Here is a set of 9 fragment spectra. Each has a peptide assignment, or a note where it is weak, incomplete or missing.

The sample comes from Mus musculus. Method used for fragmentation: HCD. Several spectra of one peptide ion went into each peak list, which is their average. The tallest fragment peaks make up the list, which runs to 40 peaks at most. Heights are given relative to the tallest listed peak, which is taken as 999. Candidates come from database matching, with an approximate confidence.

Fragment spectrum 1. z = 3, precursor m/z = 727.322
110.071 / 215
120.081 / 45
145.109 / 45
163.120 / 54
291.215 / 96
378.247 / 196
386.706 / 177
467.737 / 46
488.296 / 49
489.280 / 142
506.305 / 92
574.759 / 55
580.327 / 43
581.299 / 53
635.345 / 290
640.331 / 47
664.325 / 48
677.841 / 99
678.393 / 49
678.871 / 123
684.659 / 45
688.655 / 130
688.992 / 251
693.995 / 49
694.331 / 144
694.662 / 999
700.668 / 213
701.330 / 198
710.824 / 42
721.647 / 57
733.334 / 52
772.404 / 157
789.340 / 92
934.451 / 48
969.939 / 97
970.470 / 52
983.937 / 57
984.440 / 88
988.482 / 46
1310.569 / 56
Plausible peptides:
* (+144.10)-RC(+57.02)SS(+79.97)GLFC(+57.02)SEHEQSK(+144.10) (0.55)
* (+144.10)-RC(+57.02)S(+79.97)SGLFC(+57.02)SEHEQSK(+144.10) (0.40)
Assignments, assuming the first:
ion	m/z
precursor-H3PO4+++	694.662
y4	635.345
imm H	110.071
y2	378.247
y5++	386.706
y5	772.404
y3-NH3	489.280
y1	291.215
y3	506.305
precursor-NH3+++	721.647
b10-H3PO4	1310.569
y8++	574.759
y7-H2O	970.470
y3-H2O	488.296
b7-H3PO4++	467.737
y7	988.482
whole tag	145.109
imm F	120.081

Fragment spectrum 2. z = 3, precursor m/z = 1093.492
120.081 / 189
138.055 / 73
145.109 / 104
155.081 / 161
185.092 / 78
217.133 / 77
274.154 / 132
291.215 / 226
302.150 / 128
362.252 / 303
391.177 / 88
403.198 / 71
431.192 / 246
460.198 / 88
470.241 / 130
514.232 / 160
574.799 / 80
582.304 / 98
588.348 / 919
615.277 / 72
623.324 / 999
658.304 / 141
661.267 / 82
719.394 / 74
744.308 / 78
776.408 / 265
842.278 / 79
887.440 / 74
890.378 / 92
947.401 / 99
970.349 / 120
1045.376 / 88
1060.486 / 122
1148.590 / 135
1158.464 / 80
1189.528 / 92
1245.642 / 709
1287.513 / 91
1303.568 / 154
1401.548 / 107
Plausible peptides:
* (+144.10)-MDS(+79.97)SNTQGIENPGFETTPPFQGMPEAK(+144.10) (0.70)
* (+144.10)-MDSS(+79.97)NTQGIENPGFETTPPFQGMPEAK(+144.10) (0.25)
Assignments, assuming the first:
ion	m/z
y10++	623.324
y4	588.348
y10	1245.642
y2	362.252
y6	776.408
int(SNTQ)	431.192
y1	291.215
imm F	120.081
int(PG)	155.081
b11-H3PO4	1303.568
int(PPFQGM)	658.304
y9	1148.590
int(PPFQ)	470.241
int(PGF)	302.150
b9-H3PO4	1060.486
b7-H2O	970.349
b11	1401.548
whole tag	145.109
b8-H3PO4	947.401
b10-H3PO4	1189.528
b7-H3PO4	890.378
b10	1287.513
b8	1045.376
b2	391.177
b3-H3PO4	460.198
b5-H3PO4	661.267
b9	1158.464
y9++	574.799
y5	719.394
y7-NH3	887.440

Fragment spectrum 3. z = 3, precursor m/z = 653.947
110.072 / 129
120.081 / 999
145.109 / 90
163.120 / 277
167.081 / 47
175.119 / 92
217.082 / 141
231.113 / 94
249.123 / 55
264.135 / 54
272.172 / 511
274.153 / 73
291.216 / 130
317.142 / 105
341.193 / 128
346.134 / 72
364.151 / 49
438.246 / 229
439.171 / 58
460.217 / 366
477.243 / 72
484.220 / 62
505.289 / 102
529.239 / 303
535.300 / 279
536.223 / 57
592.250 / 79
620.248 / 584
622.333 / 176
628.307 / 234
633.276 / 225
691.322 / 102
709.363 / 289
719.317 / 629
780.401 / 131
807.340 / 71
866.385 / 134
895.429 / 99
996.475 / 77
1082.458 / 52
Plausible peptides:
* (+144.10)-EADC(+57.02)VFTDASSPPS(+79.97)PR (0.99)
Formula: C76[13C]3H123N21[15N]O32PS | Calculated monoisotopic mass: 1958.8203 Da | Bond coverage: 12 of 15
Assignments:
ion	m/z
imm F	120.081
b5	719.317
b4	620.248
y2	272.172
b3	460.217
y7-H3PO4	709.363
y5-H3PO4	535.300
y4-H3PO4	438.246
y5	633.276
y6-H3PO4	622.333
int(TD)	217.082
b6	866.385
y8-H3PO4	780.401
y3-H3PO4	341.193
y5++	317.142
a5	691.322
y9-H3PO4	895.429
int(FT-H2O)	231.113
y1	175.119
whole tag	145.109
a4	592.250
y10-H3PO4	996.475
b1	274.153
int(FTD-H2O)	346.134
y7	807.340
y3	439.171
y4	536.223
int(FT)	249.123
b8	1082.458
int(FTD)	364.151

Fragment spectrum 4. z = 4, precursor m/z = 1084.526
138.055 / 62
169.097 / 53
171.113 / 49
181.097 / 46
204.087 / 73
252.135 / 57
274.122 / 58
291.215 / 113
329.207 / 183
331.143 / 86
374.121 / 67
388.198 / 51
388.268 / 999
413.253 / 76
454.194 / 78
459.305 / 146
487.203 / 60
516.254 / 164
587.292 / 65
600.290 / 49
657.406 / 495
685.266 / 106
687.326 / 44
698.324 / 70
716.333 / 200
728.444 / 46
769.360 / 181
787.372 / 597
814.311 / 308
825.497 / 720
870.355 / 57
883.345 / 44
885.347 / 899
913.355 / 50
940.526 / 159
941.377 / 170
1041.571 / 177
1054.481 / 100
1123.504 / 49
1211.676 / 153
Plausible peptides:
* (+144.10)-SSS(+79.97)QAEAPPGSDSTNNALSLLDEELLC(+57.02)LGLTDPAPTAPK(+144.10) (0.40)
* (+144.10)-SS(+79.97)SQAEAPPGSDSTNNALSLLDEELLC(+57.02)LGLTDPAPTAPK(+144.10) (0.35)
* (+144.10)-S(+79.97)SSQAEAPPGSDSTNNALSLLDEELLC(+57.02)LGLTDPAPTAPK(+144.10) (0.15)
Assignments, assuming the first:
ion	m/z
y2	388.268
b7	885.347
y7	825.497
b7-H3PO4	787.372
y5	657.406
b6	814.311
b6-H3PO4	716.333
y5++	329.207
y9	1041.571
b4-H3PO4	516.254
y8	940.526
y11	1211.676
y3	459.305
y1	291.215
b5	685.266
int(C(+57.02)LG)	331.143
int(PPGSD)	454.194
y7++	413.253
int(DEE)	374.121
b5-H3PO4	587.292
int(LDEE)	487.203
int(LC(+57.02))	274.122
int(PPG)	252.135
int(AP)	169.097
b3-H3PO4	388.198
int(LG)	171.113
y6	728.444

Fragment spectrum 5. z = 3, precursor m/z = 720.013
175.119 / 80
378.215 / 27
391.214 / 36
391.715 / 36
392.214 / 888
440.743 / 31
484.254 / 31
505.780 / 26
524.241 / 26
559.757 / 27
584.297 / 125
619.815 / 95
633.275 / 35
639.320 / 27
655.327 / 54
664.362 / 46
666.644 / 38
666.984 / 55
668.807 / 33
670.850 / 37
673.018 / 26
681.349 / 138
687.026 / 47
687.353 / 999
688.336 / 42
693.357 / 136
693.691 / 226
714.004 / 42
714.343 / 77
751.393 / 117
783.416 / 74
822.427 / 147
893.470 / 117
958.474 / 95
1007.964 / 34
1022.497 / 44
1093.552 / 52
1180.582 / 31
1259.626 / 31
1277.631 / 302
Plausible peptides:
* (+144.10)-GTSRPGT(+79.97)PSAEAASTSSTLR (0.75)
* (+144.10)-GTS(+79.97)RPGTPSAEAASTSSTLR (0.10)
Assignments, assuming the first:
ion	m/z
precursor-H3PO4+++	687.353
b7-H3PO4++	392.214
y13	1277.631
y8	822.427
b11-H3PO4++	584.297
y7	751.393
y9	893.470
b12-H3PO4++	619.815
y1	175.119
precursor-NH3+++	714.343
b7-H3PO4	783.416
b13-H3PO4++	655.327
y11	1093.552
y6	664.362
y10	1022.497
precursor-H2O+++	714.004
b11++	633.275
b12++	668.807
b8-H3PO4++	440.743
y13-H2O	1259.626
y12	1180.582
b9-H3PO4++	484.254
b10-H2O++	559.757
y13++	639.320
b9-H2O++	524.241

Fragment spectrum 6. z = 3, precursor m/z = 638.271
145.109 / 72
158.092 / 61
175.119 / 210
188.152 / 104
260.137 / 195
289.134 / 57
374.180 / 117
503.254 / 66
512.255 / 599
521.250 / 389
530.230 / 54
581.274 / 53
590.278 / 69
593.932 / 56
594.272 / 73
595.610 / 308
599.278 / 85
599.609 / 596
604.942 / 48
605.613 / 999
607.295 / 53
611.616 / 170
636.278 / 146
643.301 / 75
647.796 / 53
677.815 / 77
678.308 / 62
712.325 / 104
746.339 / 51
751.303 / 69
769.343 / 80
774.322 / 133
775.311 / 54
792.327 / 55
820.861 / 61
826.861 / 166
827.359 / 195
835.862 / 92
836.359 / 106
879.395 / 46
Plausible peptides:
* (+144.10)-DNSS(+79.97)FDK(+144.10)DDSQMR (0.85)
* (+144.10)-DNS(+79.97)SFDK(+144.10)DDSQMR (0.15)
Formula: C68[13C]6H118N21[15N]2O32PS | Calculated monoisotopic mass: 1911.7914 Da | Bond coverage: 8 of 12
Assignments, assuming the first:
ion	m/z
precursor-H3PO4+++	605.613
y7++	512.255
y4	521.250
y1	175.119
b1	260.137
y5	636.278
b2	374.180
y10-H3PO4++	677.815
y9++	643.301
whole tag	145.109
b8-H3PO4++	590.278
y6	751.303
int(DK(+144.10)D)	503.254
y10-H3PO4++ 13C	678.308
y1-NH3	158.092
b12-H3PO4++	820.861
y2-NH3	289.134
b6-H3PO4	792.327
b4-H3PO4	530.230
b9-H3PO4++	647.796

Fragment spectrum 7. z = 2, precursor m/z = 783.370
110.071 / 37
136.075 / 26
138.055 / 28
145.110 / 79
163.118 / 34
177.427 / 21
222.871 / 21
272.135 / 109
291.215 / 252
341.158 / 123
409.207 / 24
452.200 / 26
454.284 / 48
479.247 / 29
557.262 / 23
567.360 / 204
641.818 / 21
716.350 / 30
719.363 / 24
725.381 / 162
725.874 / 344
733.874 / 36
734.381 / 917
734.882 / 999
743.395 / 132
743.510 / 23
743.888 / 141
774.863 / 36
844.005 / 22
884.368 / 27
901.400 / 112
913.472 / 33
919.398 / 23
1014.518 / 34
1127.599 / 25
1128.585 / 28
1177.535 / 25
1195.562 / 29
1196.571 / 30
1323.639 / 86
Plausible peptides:
* (+144.10)-IMY(+79.97)LSS(+79.97)IYK(+144.10) (0.65)
* (+144.10)-IMY(+79.97)LS(+79.97)SIYK(+144.10) (0.20)
* (+144.10)-IMYLS(+79.97)S(+79.97)IYK(+144.10) (0.10)
Assignments, assuming the first:
ion	m/z
y4	734.381
y1	291.215
y3	567.360
b6-H3PO4	901.400
whole tag	145.110
y2	454.284
precursor-NH3++	774.863
b7-H3PO4	1014.518
y4-H2O	716.350
imm Y	136.075
y7	1177.535

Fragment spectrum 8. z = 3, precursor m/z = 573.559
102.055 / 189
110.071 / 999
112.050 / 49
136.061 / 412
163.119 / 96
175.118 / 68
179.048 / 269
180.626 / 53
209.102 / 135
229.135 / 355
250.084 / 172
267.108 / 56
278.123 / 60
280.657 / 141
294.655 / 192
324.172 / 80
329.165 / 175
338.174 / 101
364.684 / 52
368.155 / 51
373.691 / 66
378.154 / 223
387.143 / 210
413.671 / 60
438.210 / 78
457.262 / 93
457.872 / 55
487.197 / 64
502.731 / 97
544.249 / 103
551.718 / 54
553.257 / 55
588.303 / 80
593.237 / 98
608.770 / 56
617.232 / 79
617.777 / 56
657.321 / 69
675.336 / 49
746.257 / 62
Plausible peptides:
* (+144.10)-RSS(+79.97)MSAEETEHAC(+57.02) (0.80)
* (+144.10)-RS(+79.97)SMSAEETEHAC(+57.02) (0.20)
Assignments, assuming the first:
ion	m/z
imm H	110.071
b3-H3PO4++	229.135
y1	179.048
b5-H2O++	378.154
y3	387.143
b4-H3PO4++	294.655
imm E	102.055
y2	250.084
int(HA)	209.102
b5-H3PO4++	338.174
b9-H2O++	593.237
b8-H3PO4++	502.731
b3-H3PO4	457.262
b4-H3PO4	588.303
y5	617.232
b7-H3PO4++	438.210
b6-H3PO4++	373.691
b7++	487.197
b3++	278.123
b6-H2O++	413.671
int(EH)	267.108
b10-H3PO4++	617.777
b9-H3PO4++	553.257
b8++	551.718
int(TEH)	368.155
b5-H3PO4	675.336

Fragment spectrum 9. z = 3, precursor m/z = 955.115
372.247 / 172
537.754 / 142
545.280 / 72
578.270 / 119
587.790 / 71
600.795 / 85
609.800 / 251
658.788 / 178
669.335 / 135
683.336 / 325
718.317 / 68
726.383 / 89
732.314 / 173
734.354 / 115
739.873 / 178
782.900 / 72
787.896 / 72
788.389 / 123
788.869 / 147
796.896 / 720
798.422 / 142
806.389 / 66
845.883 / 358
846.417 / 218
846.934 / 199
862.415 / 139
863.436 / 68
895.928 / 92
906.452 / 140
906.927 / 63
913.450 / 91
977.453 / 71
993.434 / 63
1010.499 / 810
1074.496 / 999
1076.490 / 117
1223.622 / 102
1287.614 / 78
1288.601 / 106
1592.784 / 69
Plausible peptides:
* (+144.10)-ARPPSEHS(+79.97)TEFLNVPDQGVAGM(+15.99)QR (0.40)
* (+144.10)-ARPPS(+79.97)EHSTEFLNVPDQGVAGM(+15.99)QR (0.25)
* (+144.10)-ARPPSEHST(+79.97)EFLNVPDQGVAGM(+15.99)QR (0.20)
Assignments, assuming the first:
ion	m/z
y10	1074.496
y10-CH4SO	1010.499
b13-H3PO4++	796.896
b13++	845.883
b11-H3PO4++	683.336
b10-H3PO4++	609.800
b14-H3PO4++	846.417
b10++	658.788
b12-H3PO4++	739.873
b11++	732.314
b2	372.247
b12++	788.869
y10++	537.754
y8-CH4SO	798.422
y8	862.415
y5	578.270
y7	734.354
y12 13C	1288.601
y12-CH4SO	1223.622
y9-CH4SO	913.450
y12	1287.614
b9-H3PO4++	545.280
y9	977.453
b13-H3PO4	1592.784